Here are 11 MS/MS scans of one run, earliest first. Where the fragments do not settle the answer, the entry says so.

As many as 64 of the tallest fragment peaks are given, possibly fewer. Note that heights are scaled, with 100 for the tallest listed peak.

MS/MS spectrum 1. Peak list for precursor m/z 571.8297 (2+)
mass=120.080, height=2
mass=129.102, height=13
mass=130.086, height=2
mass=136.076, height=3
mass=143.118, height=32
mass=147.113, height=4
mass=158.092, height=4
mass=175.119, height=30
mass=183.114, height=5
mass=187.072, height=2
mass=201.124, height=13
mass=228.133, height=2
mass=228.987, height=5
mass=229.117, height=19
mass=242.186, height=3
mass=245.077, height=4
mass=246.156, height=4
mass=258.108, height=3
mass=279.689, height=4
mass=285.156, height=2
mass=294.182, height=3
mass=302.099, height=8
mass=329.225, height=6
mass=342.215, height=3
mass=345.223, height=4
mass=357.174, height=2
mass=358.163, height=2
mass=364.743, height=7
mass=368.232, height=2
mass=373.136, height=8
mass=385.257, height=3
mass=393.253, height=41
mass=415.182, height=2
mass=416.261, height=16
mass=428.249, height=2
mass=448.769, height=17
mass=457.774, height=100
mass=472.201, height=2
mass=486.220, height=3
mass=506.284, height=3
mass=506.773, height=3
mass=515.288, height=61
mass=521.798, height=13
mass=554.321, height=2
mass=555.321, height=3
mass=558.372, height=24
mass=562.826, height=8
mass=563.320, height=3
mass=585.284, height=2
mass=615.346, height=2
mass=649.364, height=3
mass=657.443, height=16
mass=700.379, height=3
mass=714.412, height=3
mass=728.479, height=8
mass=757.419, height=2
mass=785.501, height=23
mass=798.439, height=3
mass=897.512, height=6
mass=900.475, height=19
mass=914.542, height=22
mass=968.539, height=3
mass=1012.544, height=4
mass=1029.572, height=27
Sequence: IDEGAVK[+14.0157]AVAR (90%)
Chemical formula: C49H87N15O16; Precursor error: -0.6 ppm
Labelled peaks:
- y1, 175.12
- y2, 246.16
- y3, 345.22
- y4, 416.26
- y5, 558.37
- y5++, 279.69
- y6, 657.44
- y6++, 329.23
- y7, 728.48
- y7++, 364.74
- y8, 785.50
- y8++, 393.25
- y9, 914.54
- y9++, 457.77
- y10, 1029.57
- y10++, 515.29
- b2, 229.12
- b3, 358.16
- b4, 415.18
- b5, 486.22
- b6, 585.28
- b8, 798.44
- b9, 897.51
- b10, 968.54
- y1-NH3, 158.09
- y9-H2O++, 448.77
- y10-NH3, 1012.54
- y10-H2O++, 506.28
- y10-NH3++, 506.77
- a2, 201.12
- prec-H2O++, 562.83
- prec-NH3++, 563.32
- internal EG, 187.07
- internal GAV, 228.13
- internal VK[+14.0157], 242.19
- internal DE, 245.08
- internal EGA, 258.11
- internal DEG, 302.10
- internal EGAV, 357.17
- internal DEGA, 373.14

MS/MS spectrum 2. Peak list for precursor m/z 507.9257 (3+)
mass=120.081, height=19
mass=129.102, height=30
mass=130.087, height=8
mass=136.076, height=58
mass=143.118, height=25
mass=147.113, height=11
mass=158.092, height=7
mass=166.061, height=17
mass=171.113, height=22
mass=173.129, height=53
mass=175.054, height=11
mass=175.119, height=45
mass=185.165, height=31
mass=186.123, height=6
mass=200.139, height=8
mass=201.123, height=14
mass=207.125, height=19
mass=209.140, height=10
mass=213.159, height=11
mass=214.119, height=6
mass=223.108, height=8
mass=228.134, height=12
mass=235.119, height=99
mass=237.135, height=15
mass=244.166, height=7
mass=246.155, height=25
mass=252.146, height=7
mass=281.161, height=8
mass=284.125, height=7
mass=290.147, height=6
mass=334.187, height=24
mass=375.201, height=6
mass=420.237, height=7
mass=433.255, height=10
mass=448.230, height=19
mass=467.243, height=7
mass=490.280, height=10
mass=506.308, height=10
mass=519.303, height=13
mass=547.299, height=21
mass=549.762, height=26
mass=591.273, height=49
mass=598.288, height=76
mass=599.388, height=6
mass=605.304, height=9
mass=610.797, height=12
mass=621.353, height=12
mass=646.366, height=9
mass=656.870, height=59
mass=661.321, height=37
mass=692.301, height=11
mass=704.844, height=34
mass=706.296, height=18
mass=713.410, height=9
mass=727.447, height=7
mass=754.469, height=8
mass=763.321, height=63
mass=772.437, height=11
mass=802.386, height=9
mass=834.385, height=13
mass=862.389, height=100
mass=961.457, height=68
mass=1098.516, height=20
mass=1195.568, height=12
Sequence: IGGVPHVVGDS[+27.9949]TEAR (60%); or IGGVPHVVGDST[+27.9949]EAR (25%)
These differ only in where the modification sits.
Labelled peaks for the leading candidate:
- y1, 175.12
- y2, 246.16
- y3, 375.20
- y5, 591.27
- y6, 706.30
- y7, 763.32
- y8, 862.39
- y9, 961.46
- y10, 1098.52
- y10++, 549.76
- y11, 1195.57
- y11++, 598.29
- y14++, 704.84
- b2, 171.11
- b3, 228.13
- b6++, 281.16
- y1-NH3, 158.09
- a2, 143.12
- a3, 200.14
- internal PH-CO, 207.13
- internal HV-CO, 209.14
- internal GGV, 214.12
- internal PH, 235.12
- internal HV, 237.14
- internal VPH, 334.19
- internal VPHV, 433.26
- internal PHVVG, 490.28
- internal PHVVGD, 605.30

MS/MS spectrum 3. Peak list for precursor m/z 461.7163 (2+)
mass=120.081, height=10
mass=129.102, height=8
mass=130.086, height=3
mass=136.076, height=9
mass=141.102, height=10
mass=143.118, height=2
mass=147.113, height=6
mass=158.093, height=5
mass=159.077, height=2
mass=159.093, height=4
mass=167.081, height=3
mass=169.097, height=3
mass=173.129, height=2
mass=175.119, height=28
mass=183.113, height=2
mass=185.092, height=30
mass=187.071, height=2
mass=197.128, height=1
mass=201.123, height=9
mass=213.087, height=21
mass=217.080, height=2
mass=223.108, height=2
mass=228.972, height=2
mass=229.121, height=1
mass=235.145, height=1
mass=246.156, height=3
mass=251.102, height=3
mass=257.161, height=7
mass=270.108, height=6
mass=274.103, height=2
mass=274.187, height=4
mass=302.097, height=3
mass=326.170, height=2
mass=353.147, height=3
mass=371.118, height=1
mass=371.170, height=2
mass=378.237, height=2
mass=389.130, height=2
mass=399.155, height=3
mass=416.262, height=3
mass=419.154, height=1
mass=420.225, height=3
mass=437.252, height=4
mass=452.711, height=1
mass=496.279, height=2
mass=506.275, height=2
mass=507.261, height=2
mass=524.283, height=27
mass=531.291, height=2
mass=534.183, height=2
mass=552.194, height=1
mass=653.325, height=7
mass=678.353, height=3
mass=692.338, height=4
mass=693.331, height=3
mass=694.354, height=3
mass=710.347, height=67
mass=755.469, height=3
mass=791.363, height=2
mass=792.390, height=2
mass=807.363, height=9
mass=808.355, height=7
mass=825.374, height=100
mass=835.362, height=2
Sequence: PDGESYVR (99%)
Chemical formula: C39H59N11O15; Precursor error: -1.3 ppm; Peptide ends: one end was not made by the enzyme
Labelled peaks:
- y1, 175.12
- y2, 274.19
- y3, 437.25
- y4, 524.28
- y5, 653.33
- y6, 710.35
- y7, 825.37
- b2, 213.09
- b3, 270.11
- b4, 399.16
- y1-NH3, 158.09
- y2-NH3, 257.16
- y3-NH3, 420.23
- y4-H2O, 506.28
- y4-NH3, 507.26
- y6-H2O, 692.34
- y7-H2O, 807.36
- a2, 185.09
- prec-H2O++, 452.71
- internal GE-CO, 159.08
- internal GE, 187.07
- internal ES, 217.08
- internal SY-CO, 223.11
- internal SY, 251.10
- internal GES, 274.10
- internal DGE, 302.10
- internal DGES, 389.13
- Imm-Y, 136.08

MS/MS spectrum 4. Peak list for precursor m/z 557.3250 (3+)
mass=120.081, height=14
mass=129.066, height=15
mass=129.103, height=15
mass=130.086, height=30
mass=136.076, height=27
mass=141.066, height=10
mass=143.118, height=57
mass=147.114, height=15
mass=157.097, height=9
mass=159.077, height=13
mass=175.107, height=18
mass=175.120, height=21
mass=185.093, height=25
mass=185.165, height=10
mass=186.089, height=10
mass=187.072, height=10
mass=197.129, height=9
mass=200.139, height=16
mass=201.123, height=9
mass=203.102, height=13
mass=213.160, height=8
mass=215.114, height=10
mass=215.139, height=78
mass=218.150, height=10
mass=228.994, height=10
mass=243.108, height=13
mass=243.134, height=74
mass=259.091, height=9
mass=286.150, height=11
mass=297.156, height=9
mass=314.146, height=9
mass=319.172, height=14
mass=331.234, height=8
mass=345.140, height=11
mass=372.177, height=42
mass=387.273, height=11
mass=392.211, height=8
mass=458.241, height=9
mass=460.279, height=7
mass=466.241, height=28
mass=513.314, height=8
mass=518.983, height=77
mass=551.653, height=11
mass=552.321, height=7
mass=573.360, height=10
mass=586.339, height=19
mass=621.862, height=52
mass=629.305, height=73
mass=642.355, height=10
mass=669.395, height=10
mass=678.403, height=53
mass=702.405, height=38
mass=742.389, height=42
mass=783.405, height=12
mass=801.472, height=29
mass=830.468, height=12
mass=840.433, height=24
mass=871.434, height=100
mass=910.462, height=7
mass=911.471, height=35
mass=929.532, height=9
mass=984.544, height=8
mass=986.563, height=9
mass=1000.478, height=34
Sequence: unassigned

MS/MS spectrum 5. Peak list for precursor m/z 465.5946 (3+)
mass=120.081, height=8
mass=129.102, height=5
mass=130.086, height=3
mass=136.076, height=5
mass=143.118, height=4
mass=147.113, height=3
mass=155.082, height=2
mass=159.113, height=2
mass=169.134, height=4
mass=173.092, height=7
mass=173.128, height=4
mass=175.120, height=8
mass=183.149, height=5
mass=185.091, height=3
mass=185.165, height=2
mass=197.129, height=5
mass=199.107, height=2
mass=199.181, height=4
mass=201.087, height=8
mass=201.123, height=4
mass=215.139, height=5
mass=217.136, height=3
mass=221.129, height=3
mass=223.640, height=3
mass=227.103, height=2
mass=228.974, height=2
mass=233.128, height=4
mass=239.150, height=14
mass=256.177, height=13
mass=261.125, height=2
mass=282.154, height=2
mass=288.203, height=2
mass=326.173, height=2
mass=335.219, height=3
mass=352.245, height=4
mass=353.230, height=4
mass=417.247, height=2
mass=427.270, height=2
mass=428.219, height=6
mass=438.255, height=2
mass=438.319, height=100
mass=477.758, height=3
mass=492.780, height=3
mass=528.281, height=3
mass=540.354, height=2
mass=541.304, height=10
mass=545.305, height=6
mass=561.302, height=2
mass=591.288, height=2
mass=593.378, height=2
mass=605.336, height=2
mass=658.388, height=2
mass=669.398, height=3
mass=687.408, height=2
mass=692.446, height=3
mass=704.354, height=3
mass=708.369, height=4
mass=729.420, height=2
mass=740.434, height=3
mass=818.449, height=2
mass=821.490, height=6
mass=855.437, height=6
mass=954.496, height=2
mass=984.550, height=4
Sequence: AEIPYEVYLK[+14.0157]R (85%)
Chemical formula: C66H103N15O18; Precursor error: +1.0 ppm
Labelled peaks:
- y1, 175.12
- y4, 593.38
- y5, 692.45
- y6, 821.49
- y7, 984.55
- y7++, 492.78
- y8++, 541.30
- b2, 201.09
- a2, 173.09
- Imm-Y, 136.08

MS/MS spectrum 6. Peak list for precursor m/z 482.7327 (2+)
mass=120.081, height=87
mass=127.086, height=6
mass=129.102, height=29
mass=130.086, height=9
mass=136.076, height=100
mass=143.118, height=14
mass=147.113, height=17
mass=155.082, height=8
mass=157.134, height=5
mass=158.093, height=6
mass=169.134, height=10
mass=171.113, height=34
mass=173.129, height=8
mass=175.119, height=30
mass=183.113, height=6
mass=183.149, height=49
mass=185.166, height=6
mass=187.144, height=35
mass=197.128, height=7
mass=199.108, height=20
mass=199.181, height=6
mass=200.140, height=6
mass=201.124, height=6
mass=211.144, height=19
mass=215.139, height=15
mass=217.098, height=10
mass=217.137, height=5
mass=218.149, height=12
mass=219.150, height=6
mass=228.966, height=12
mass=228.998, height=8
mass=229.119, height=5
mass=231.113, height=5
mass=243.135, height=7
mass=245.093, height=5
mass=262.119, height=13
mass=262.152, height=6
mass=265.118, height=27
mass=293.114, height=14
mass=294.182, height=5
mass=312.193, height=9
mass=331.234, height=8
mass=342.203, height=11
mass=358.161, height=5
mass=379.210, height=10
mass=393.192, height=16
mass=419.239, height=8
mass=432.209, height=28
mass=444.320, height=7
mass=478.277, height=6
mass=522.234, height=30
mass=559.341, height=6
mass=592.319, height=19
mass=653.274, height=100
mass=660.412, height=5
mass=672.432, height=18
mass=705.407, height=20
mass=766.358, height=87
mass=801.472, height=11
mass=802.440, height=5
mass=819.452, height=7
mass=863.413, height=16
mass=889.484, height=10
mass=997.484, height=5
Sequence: TPLMESMR (99%)
Chemical formula: C39H69N11O13S2; Precursor error: -1.0 ppm; Peptide ends: one end was not made by the enzyme
Labelled peaks:
- y1, 175.12
- y3, 393.19
- y4, 522.23
- y5, 653.27
- y6, 766.36
- y7, 863.41
- y7++, 432.21
- b2, 199.11
- b3, 312.19
- y1-NH3, 158.09
- b3-H2O, 294.18
- a2, 171.11

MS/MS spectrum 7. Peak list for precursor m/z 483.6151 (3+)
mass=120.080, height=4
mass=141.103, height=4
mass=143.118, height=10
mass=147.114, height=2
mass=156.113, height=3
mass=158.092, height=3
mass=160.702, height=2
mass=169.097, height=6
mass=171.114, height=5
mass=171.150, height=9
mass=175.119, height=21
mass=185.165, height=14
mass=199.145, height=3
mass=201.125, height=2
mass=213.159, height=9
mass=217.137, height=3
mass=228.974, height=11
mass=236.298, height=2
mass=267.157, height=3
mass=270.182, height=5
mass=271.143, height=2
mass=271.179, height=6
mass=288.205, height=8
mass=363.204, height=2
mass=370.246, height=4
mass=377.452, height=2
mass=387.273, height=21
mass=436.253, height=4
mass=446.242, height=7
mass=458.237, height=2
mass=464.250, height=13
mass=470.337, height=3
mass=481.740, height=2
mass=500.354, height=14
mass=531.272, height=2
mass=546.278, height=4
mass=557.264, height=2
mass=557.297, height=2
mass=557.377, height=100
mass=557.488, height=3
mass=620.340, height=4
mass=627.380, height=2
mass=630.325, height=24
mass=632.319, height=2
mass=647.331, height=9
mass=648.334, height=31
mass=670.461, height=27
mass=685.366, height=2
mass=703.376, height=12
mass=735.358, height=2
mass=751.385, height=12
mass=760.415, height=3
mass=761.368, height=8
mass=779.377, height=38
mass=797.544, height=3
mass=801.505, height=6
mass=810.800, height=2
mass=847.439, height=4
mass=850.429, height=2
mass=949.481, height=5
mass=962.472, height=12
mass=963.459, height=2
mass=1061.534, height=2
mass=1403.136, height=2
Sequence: K[+14.0157]GYTPSMIGIVLR (90%)
Chemical formula: C66H113N17O17S; Precursor error: +0.9 ppm
Labelled peaks:
- y1, 175.12
- y2, 288.21
- y3, 387.27
- y4, 500.35
- y5, 557.38
- y6, 670.46
- y7, 801.51
- b3, 363.20
- b4, 464.25
- b6, 648.33
- b7, 779.38
- b9, 949.48
- y1-NH3, 158.09
- y2-NH3, 271.18
- y3-NH3, 370.25
- y8-NH3++, 436.25
- b4-H2O, 446.24
- b6-H2O, 630.33
- b7-H2O, 761.37
- a6, 620.34
- a7, 751.39
- internal IG-CO, 143.12
- internal IG, 171.11
- internal IV-CO, 185.17
- internal IV, 213.16
- internal GIV, 270.18

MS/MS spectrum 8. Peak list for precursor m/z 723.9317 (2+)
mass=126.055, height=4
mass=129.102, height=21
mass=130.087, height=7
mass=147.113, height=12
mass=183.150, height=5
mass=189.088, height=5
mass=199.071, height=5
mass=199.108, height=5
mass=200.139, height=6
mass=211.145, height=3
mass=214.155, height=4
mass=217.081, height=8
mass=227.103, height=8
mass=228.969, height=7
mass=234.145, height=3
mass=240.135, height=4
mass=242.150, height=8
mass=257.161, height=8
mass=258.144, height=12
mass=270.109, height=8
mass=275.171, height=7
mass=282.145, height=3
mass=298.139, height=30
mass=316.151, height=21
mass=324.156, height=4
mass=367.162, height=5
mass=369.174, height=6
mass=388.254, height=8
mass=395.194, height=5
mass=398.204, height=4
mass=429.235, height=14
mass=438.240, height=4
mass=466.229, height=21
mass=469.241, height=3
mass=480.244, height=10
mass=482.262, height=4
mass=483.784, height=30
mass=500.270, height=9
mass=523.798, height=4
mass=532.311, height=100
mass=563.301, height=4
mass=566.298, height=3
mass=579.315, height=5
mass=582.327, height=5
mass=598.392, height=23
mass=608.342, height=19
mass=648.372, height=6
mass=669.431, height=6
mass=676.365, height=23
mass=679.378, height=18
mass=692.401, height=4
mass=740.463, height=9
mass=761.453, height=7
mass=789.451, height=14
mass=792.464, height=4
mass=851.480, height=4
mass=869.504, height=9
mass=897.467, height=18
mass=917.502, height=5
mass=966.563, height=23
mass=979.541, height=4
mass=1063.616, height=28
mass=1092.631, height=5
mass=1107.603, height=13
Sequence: no peptide assigned

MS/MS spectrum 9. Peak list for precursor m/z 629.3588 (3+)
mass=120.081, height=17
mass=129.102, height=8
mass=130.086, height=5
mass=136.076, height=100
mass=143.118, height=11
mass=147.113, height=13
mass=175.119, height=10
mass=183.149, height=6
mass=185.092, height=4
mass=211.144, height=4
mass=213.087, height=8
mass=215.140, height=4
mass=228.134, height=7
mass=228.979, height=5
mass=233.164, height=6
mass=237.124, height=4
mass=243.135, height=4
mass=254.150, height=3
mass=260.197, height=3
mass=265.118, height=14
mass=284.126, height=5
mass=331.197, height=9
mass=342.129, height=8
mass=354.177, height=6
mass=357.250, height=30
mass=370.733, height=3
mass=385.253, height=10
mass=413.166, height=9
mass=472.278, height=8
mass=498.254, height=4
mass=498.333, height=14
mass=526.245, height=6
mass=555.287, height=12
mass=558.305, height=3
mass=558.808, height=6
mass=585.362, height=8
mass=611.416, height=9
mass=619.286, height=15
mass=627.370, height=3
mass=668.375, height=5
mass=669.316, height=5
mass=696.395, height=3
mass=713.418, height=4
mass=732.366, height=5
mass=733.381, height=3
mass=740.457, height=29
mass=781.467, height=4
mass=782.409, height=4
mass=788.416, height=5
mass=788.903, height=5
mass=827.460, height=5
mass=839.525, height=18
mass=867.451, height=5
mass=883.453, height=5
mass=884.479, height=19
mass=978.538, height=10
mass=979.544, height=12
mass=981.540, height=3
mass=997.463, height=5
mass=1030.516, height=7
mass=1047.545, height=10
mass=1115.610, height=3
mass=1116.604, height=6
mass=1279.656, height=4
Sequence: IEK[+14.0157]LIDIYGNQLDPLK (85%)
Chemical formula: C87H144N20O26; Precursor error: -0.8 ppm
Labelled peaks:
- y1, 147.11
- y2, 260.20
- y3, 357.25
- y4, 472.28
- y5, 585.36
- y6, 713.42
- y7, 827.46
- y8, 884.48
- y9, 1047.55
- b2, 243.14
- b4, 498.33
- b5, 611.42
- b7, 839.53
- y1-H2O, 129.10
- y1-NH3, 130.09
- y6-NH3, 696.40
- y8-NH3, 867.45
- y9-NH3, 1030.52
- a2, 215.14
- internal PL-CO, 183.15
- internal DP-CO, 185.09
- internal PL, 211.14
- internal DP, 213.09
- Imm-Y, 136.08

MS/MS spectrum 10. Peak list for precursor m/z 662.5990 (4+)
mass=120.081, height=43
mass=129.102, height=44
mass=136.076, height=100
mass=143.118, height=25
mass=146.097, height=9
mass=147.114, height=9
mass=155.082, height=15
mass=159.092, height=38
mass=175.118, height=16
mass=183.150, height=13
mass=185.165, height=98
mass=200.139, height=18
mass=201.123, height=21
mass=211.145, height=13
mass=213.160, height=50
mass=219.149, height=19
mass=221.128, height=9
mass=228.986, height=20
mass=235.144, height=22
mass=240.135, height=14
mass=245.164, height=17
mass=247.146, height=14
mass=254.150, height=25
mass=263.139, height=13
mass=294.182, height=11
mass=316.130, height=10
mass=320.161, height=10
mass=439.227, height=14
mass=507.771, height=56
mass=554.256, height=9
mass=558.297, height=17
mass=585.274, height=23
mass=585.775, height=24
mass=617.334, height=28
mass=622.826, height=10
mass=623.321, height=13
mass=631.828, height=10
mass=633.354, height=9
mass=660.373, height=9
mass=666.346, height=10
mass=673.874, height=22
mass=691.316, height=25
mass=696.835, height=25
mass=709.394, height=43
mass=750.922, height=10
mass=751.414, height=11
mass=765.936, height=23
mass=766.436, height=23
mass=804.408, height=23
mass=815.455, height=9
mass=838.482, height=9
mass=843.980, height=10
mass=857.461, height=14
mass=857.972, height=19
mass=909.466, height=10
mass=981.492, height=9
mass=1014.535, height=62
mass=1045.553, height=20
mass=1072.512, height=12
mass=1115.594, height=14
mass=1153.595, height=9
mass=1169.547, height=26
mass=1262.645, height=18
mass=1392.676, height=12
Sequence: VIVFNLSGHGLLDLPNYESMMK[+14.0157]R (35%)
Labelled peaks:
- y1, 175.12
- y5, 666.35
- y8, 1072.51
- y9, 1169.55
- y9++, 585.27
- y15++, 909.47
- y17++, 981.49
- b2, 213.16
- a2, 185.17
- Imm-F, 120.08
- Imm-Y, 136.08
- y9++ M+1, 585.78

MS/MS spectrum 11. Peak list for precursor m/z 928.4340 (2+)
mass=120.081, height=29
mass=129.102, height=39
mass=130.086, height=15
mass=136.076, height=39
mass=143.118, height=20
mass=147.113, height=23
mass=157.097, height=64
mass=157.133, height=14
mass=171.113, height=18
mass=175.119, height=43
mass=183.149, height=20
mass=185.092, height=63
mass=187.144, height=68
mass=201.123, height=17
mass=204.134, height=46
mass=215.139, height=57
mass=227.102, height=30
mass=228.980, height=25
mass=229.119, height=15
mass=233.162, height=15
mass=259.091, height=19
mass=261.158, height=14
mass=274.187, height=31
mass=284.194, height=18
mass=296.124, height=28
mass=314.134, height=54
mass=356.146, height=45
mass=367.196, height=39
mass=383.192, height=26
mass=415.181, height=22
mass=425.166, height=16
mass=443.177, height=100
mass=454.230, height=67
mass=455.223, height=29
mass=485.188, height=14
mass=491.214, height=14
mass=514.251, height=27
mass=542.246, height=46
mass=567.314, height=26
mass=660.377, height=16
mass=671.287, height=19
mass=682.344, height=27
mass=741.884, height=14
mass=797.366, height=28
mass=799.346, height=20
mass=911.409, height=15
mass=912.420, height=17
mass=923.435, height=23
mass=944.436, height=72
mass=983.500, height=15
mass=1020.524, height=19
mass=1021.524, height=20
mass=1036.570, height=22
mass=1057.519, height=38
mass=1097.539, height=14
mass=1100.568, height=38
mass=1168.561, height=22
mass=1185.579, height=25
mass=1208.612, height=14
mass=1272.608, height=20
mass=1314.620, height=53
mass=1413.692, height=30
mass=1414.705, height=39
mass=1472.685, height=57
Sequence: SPEEVEQIFDDISYGK (99%)
Chemical formula: C82H122N18O31; Precursor error: +0.6 ppm; Peptide ends: one end was not made by the enzyme
Labelled peaks:
- y1, 147.11
- y2, 204.13
- y3, 367.20
- y4, 454.23
- y5, 567.31
- y6, 682.34
- y7, 797.37
- y8, 944.44
- y9, 1057.52
- y10, 1185.58
- y11, 1314.62
- y12, 1413.69
- b2, 185.09
- b3, 314.13
- b4, 443.18
- b5, 542.25
- b6, 671.29
- b7, 799.35
- y1-H2O, 129.10
- y1-NH3, 130.09
- y10-NH3, 1168.56
- b3-H2O, 296.12
- b4-H2O, 425.17
- a2, 157.10
- a4, 415.18
- a5, 514.25
- internal IS, 201.12
- internal PE, 227.10
- internal EV, 229.12
- internal EE, 259.09
- internal IF, 261.16
- internal PEE, 356.15
- internal IFDD, 491.21
- Imm-F, 120.08
- Imm-Y, 136.08
- y12 M+1, 1414.71

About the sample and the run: Sample details: organism: Metallosphaera javensis; material: whole cells; treatment: none (host monoculture). Protease for the digest: trypsin. Spectra from Orbitrap Exploris 480, fragmentation method HCD.